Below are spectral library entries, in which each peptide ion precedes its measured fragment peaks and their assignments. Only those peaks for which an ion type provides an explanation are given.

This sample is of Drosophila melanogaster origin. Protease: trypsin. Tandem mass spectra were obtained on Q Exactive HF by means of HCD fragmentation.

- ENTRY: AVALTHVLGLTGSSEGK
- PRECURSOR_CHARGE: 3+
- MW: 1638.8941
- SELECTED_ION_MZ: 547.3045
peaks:
129.103 (13%) <y1-H2O>
143.118 (100%) <a2>
147.112 (15%) <y1>
171.113 (41%) <b2>
204.135 (10%) <y2>
423.236 (16%) <internal ALTH>
564.265 (42%) <y6>
592.818 (14%) <y12(2+)>
665.318 (28%) <y7>
692.397 (13%) <b7>
735.401 (25%) <y15(2+)>
835.421 (55%) <y9>
948.506 (79%) <y10>
1047.566 (22%) <y11>
Probability correct: 99%